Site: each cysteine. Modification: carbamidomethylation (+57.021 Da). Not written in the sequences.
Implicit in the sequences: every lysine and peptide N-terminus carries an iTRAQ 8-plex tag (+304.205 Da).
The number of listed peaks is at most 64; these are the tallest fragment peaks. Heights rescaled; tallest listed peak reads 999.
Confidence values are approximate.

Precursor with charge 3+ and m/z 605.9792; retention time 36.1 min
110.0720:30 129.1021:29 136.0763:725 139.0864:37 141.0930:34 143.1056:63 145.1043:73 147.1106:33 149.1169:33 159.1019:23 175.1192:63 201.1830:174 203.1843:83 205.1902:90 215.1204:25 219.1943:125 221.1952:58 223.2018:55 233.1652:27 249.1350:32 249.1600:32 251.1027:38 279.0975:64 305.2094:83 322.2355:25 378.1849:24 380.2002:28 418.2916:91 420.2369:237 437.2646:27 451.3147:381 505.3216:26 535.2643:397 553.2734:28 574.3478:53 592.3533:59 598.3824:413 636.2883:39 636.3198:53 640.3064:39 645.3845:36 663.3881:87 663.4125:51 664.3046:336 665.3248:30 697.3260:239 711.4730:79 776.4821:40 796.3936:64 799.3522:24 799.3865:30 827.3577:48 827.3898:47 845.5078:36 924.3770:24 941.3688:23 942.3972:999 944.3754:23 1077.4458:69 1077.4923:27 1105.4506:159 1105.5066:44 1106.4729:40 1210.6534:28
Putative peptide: DDEYDYLFK 99%
Formula: C70[13C]14H122N16[15N]2O26
Precursor error: -1.7 ppm
Bonds covered: 8 of 8
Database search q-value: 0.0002
Taxon: Felis catus
Neutral mass: 1814.916 Da
Order not shown by the fragments: none
Matched peaks:
451.3147 → y1 +K
598.3824 → y2 +F
711.4730 → y3 +L
420.2369 → b1 +D
535.2643 → b2 +D
664.3046 → b3 +E
827.3577 → b4 +Y
942.3972 → b5 +D
1105.4506 → b6 +Y
924.3770 → b5-H2O
636.3198 → a3
251.1027 → internal YD-CO
279.0975 → internal YD
136.0763 → imm Y
305.2094 → intact tag

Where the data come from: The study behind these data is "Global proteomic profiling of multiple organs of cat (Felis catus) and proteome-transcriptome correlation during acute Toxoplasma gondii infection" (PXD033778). Sample source (organism): Felis catus. Tissue lysed in urea/thiourea, trypsin digestion, 8-plex iTRAQ labelling, SCX into 20 fractions, nanoLC on C18, TripleTOF 5600 data-dependent acquisition. Digestion protease: trypsin. Run on TripleTOF 5600.